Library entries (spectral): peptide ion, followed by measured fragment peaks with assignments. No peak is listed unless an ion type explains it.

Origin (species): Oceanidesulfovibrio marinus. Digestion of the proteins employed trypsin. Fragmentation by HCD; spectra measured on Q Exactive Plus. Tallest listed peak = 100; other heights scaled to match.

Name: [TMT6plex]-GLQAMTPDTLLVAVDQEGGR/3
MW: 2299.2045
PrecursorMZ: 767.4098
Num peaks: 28
104.0531 11 immonium M
175.1186 10 y_1
230.1696 21 tag ion
286.1388 8 internal AVD
289.1607 21 y_3
296.1232 82 internal TPD-H2O
314.1336 53 internal TPD
418.2040 10 y_4
427.2177 10 internal PDTL
528.3329 9 b_3
529.2361 13 y_5-NH3
540.3022 7 internal PDTLL
546.2623 37 y_5
599.3698 30 b_4
620.3322 44 y_12-H2O(2+)
629.3378 8 y_12(2+)
661.2886 39 y_6
730.4107 42 b_5
760.3571 57 y_7
777.3959 58 y_15-NH3(2+)
813.4521 8 b_6-H2O
831.3897 67 y_8
831.4585 100 b_6
930.4625 66 y_9
1043.5437 36 b_8
1126.5746 22 b_9-H2O
1144.5836 15 b_9
1257.6572 16 b_10
Match probability: 99%

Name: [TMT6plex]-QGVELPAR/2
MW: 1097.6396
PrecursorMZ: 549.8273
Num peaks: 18
112.0871 8 immonium R-NH3
158.0921 9 y_1-NH3
175.1187 100 y_1
230.1698 60 tag ion
326.1814 42 y_3-NH3
330.2328 14 a_1
343.2075 11 y_3
358.2280 26 b_1
415.2492 9 b_2
456.2917 50 y_4
514.3175 14 b_3
540.8255 12 p-H2O(2+)
541.3094 15 p-NH3(2+)
615.3668 7 a_4
643.3597 61 b_4
741.4247 22 y_7
756.4445 44 b_5
924.5383 10 b_7
Match probability: 99%

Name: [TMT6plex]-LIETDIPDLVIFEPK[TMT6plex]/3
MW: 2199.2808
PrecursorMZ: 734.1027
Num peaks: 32
120.0809 5 immonium F
185.0918 2 internal PD-CO
185.1645 2 internal LV-CO
213.0868 46 internal PD
213.1592 3 internal LV
230.1700 7 tag ion
233.1647 6 internal IF-CO
237.1676 5 y_2(2+)
249.1233 2 internal FE-CO
261.1594 6 internal IF
277.1177 5 internal FE
326.1706 28 internal DIP
343.2545 2 b_1
376.2751 11 y_1
390.2016 2 internal IFE
425.2388 6 internal PDLV
456.3389 2 b_2
473.3281 100 y_2
538.3224 1 internal PDLVI
584.3597 9 y_3-H2O
585.3788 4 b_3
602.3705 14 y_3
686.4293 2 b_4
749.4390 29 y_4
801.4553 33 b_5
862.5235 14 y_5
886.5450 2 a_6
914.5396 53 b_6
961.5899 2 y_6
1126.6195 21 b_8
1239.7042 8 b_9
1338.7703 6 b_10
Match probability: 99%

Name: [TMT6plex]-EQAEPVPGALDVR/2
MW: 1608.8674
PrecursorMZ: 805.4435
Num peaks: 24
175.1186 16 y_1
226.1181 4 internal PGA
230.1696 29 tag ion
257.1605 3 y_2-NH3
274.1866 100 y_2
331.2165 3 a_1
359.2117 13 b_1
454.2287 6 internal PGALD
487.2701 7 b_2
530.3123 3 a_3
558.3056 8 b_3
659.3509 5 a_4
687.3503 24 b_4
710.3823 2 y_7-NH3
727.4092 7 y_7
784.4041 4 b_5
796.4344 3 p-H2O(2+)
796.9332 4 p-NH3(2+)
883.4714 17 b_6
923.5288 14 y_9
1052.5781 2 y_10
1123.6088 3 y_11
1251.6726 2 y_12
1336.6936 17 b_11
Match probability: 99%